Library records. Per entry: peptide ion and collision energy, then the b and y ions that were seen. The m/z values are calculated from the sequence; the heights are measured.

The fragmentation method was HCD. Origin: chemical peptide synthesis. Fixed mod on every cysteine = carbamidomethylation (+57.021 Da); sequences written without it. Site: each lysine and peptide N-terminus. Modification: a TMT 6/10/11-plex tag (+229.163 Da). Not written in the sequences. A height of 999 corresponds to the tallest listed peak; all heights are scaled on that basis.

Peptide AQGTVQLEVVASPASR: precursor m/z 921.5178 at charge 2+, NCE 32
mass_to_charge 175.1190; int 539; annotation y1
mass_to_charge 262.1510; int 70; annotation y2
mass_to_charge 301.2073; int 999; annotation b1
mass_to_charge 333.1881; int 30; annotation y3
mass_to_charge 429.2659; int 889; annotation b2
mass_to_charge 430.2408; int 509; annotation y4
mass_to_charge 486.2874; int 290; annotation b3
mass_to_charge 517.2729; int 380; annotation y5
mass_to_charge 587.3350; int 609; annotation b4
mass_to_charge 588.3100; int 460; annotation y6
mass_to_charge 628.3539; int 70; annotation y12^2
mass_to_charge 686.4034; int 589; annotation b5
mass_to_charge 687.3784; int 509; annotation y7
mass_to_charge 771.4177; int 30; annotation y15^2
mass_to_charge 786.4468; int 689; annotation y8
mass_to_charge 814.4620; int 659; annotation b6
mass_to_charge 915.4894; int 390; annotation y9
mass_to_charge 927.5461; int 360; annotation b7
mass_to_charge 1028.5735; int 380; annotation y10
mass_to_charge 1056.5887; int 659; annotation b8
mass_to_charge 1155.6571; int 440; annotation b9
mass_to_charge 1156.6321; int 749; annotation y11
mass_to_charge 1254.7255; int 350; annotation b10
mass_to_charge 1255.7004; int 500; annotation y12
mass_to_charge 1325.7626; int 260; annotation b11
mass_to_charge 1412.7947; int 220; annotation b12
mass_to_charge 1413.7697; int 649; annotation y14
mass_to_charge 1541.8282; int 320; annotation y15
mass_to_charge 1580.8845; int 20; annotation b14

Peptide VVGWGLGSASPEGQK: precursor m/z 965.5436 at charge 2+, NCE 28
mass_to_charge 329.2386; int 999; annotation b1
mass_to_charge 376.2757; int 450; annotation y1
mass_to_charge 428.3070; int 909; annotation b2
mass_to_charge 485.3285; int 420; annotation b3
mass_to_charge 504.3343; int 80; annotation y2
mass_to_charge 561.3558; int 629; annotation y3
mass_to_charge 601.8326; int 10; annotation y10^2
mass_to_charge 630.3433; int 30; annotation y11^2
mass_to_charge 671.4078; int 480; annotation b4
mass_to_charge 690.3984; int 30; annotation y4
mass_to_charge 723.3829; int 40; annotation y12^2
mass_to_charge 728.4293; int 250; annotation b5
mass_to_charge 751.8937; int 20; annotation y13^2
mass_to_charge 787.4511; int 579; annotation y5
mass_to_charge 801.4279; int 80; annotation y14^2
mass_to_charge 841.5134; int 300; annotation b6
mass_to_charge 874.4832; int 290; annotation y6
mass_to_charge 898.5348; int 110; annotation b7
mass_to_charge 945.5203; int 120; annotation y7
mass_to_charge 985.5668; int 120; annotation b8
mass_to_charge 1032.5522; int 100; annotation y8
mass_to_charge 1056.6040; int 120; annotation b9
mass_to_charge 1089.5737; int 250; annotation y9
mass_to_charge 1143.6360; int 170; annotation b10
mass_to_charge 1202.6578; int 50; annotation y10
mass_to_charge 1259.6793; int 140; annotation y11
mass_to_charge 1369.7313; int 30; annotation b12
mass_to_charge 1445.7587; int 10; annotation y12
mass_to_charge 1502.7800; int 20; annotation y13

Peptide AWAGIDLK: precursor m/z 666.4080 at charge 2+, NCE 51
mass_to_charge 301.2073; int 999; annotation b1
mass_to_charge 376.2757; int 220; annotation y1
mass_to_charge 487.2866; int 300; annotation b2
mass_to_charge 489.3598; int 180; annotation y2
mass_to_charge 558.3237; int 170; annotation b3
mass_to_charge 604.3867; int 40; annotation y3
mass_to_charge 615.3452; int 150; annotation b4
mass_to_charge 728.4293; int 10; annotation b5
mass_to_charge 843.4562; int 30; annotation b6

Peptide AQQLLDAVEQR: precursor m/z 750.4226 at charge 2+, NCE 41
mass_to_charge 175.1190; int 559; annotation y1
mass_to_charge 301.2073; int 480; annotation b1
mass_to_charge 303.1775; int 829; annotation y2
mass_to_charge 429.2659; int 450; annotation b2
mass_to_charge 432.2201; int 70; annotation y3
mass_to_charge 531.2885; int 60; annotation y4
mass_to_charge 557.3245; int 719; annotation b3
mass_to_charge 602.3256; int 999; annotation y5
mass_to_charge 670.4086; int 410; annotation b4
mass_to_charge 717.3526; int 100; annotation y6
mass_to_charge 783.4926; int 110; annotation b5
mass_to_charge 830.4366; int 80; annotation y7
mass_to_charge 898.5195; int 539; annotation b6
mass_to_charge 943.5208; int 80; annotation y8
mass_to_charge 969.5566; int 190; annotation b7
mass_to_charge 1068.6251; int 40; annotation b8
mass_to_charge 1071.5793; int 40; annotation y9
mass_to_charge 1197.6677; int 20; annotation b9
mass_to_charge 1199.6378; int 40; annotation y10

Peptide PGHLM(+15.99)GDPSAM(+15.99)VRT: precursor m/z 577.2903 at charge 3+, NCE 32
mass_to_charge 261.1553; int 240; annotation b3^2
mass_to_charge 276.1666; int 20; annotation y2
mass_to_charge 317.6974; int 310; annotation b4^2
mass_to_charge 375.2350; int 20; annotation y3
mass_to_charge 384.2444; int 50; annotation b2
mass_to_charge 389.1998; int 290; annotation y7^2
mass_to_charge 391.2151; int 350; annotation b5^2
mass_to_charge 419.7258; int 110; annotation b6^2
mass_to_charge 446.7133; int 10; annotation y8^2
mass_to_charge 477.2393; int 999; annotation b7^2
mass_to_charge 521.3033; int 539; annotation b3
mass_to_charge 525.7656; int 20; annotation b8^2
mass_to_charge 548.7417; int 30; annotation y10^2
mass_to_charge 569.2816; int 10; annotation b9^2
mass_to_charge 593.3076; int 50; annotation y5
mass_to_charge 604.8002; int 40; annotation b10^2
mass_to_charge 605.2838; int 40; annotation y11^2
mass_to_charge 634.3874; int 140; annotation b4
mass_to_charge 678.3179; int 20; annotation b11^2
mass_to_charge 680.3396; int 80; annotation y6
mass_to_charge 777.3923; int 689; annotation y7
mass_to_charge 892.4193; int 40; annotation y8
mass_to_charge 949.4407; int 140; annotation y9
mass_to_charge 953.4712; int 80; annotation b7
mass_to_charge 1096.4762; int 40; annotation y10

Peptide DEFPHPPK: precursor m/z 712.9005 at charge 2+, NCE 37
mass_to_charge 345.1971; int 180; annotation b1
mass_to_charge 354.2237; int 30; annotation y4^2
mass_to_charge 376.2757; int 549; annotation y1
mass_to_charge 428.2136; int 30; annotation b5^2
mass_to_charge 473.3285; int 290; annotation y2
mass_to_charge 474.2397; int 370; annotation b2
mass_to_charge 570.3813; int 999; annotation y3
mass_to_charge 621.3082; int 450; annotation b3
mass_to_charge 707.4402; int 50; annotation y4
mass_to_charge 718.3609; int 140; annotation b4
mass_to_charge 804.4929; int 110; annotation y5
mass_to_charge 855.4199; int 320; annotation b5
mass_to_charge 951.5613; int 30; annotation y6
mass_to_charge 1080.6040; int 20; annotation y7

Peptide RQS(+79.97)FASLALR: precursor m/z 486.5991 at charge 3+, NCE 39
mass_to_charge 175.1190; int 999; annotation y1
mass_to_charge 193.6393; int 290; annotation b1^2
mass_to_charge 236.6657; int 30; annotation y4^2
mass_to_charge 257.6686; int 190; annotation b2^2
mass_to_charge 288.2030; int 110; annotation y2
mass_to_charge 341.1678; int 50; annotation b3^2
mass_to_charge 359.2401; int 420; annotation y3
mass_to_charge 386.2713; int 200; annotation b1
mass_to_charge 450.2205; int 70; annotation b5^2
mass_to_charge 472.3242; int 290; annotation y4
mass_to_charge 493.7365; int 40; annotation b6^2
mass_to_charge 514.3299; int 50; annotation b2
mass_to_charge 550.2786; int 10; annotation b7^2
mass_to_charge 559.3562; int 679; annotation y5
mass_to_charge 585.7971; int 20; annotation b8^2
mass_to_charge 630.3933; int 410; annotation y6
mass_to_charge 777.4617; int 160; annotation y7

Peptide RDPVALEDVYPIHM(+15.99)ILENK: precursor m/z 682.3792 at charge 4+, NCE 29
mass_to_charge 251.1528; int 378; annotation b2^2
mass_to_charge 349.2133; int 54; annotation b4^2
mass_to_charge 376.2757; int 216; annotation y1
mass_to_charge 384.7319; int 108; annotation b5^2
mass_to_charge 441.2740; int 54; annotation b6^2
mass_to_charge 490.3187; int 432; annotation y2
mass_to_charge 496.7860; int 54; annotation y6^2
mass_to_charge 501.2982; int 81; annotation b2
mass_to_charge 505.7953; int 162; annotation b7^2
mass_to_charge 563.3087; int 540; annotation b8^2
mass_to_charge 565.3155; int 297; annotation y7^2
mass_to_charge 578.9841; int 729; annotation b13^3
mass_to_charge 612.8429; int 459; annotation b9^2
mass_to_charge 619.3613; int 648; annotation y3
mass_to_charge 627.9958; int 999; annotation b14^3
mass_to_charge 665.6906; int 378; annotation b15^3
mass_to_charge 670.3839; int 135; annotation y9^2
mass_to_charge 694.3746; int 945; annotation b10^2
mass_to_charge 703.3853; int 216; annotation b16^3
mass_to_charge 732.4453; int 837; annotation y4
mass_to_charge 742.9009; int 405; annotation b11^2
mass_to_charge 746.3994; int 108; annotation b17^3
mass_to_charge 751.9156; int 54; annotation y10^2
mass_to_charge 768.4565; int 54; annotation b5
mass_to_charge 784.4138; int 27; annotation b18^3
mass_to_charge 799.4430; int 891; annotation b12^2
mass_to_charge 801.4498; int 54; annotation y11^2
mass_to_charge 845.5294; int 513; annotation y5
mass_to_charge 858.9633; int 54; annotation y12^2
mass_to_charge 867.9725; int 108; annotation b13^2
mass_to_charge 980.0266; int 27; annotation y14^2
mass_to_charge 992.5648; int 162; annotation y6
mass_to_charge 1015.5451; int 27; annotation y15^2
mass_to_charge 1113.6057; int 54; annotation y17^2
mass_to_charge 1125.6101; int 54; annotation b8
mass_to_charge 1129.6237; int 54; annotation y7
mass_to_charge 1224.6786; int 54; annotation b9
mass_to_charge 1387.7419; int 81; annotation b10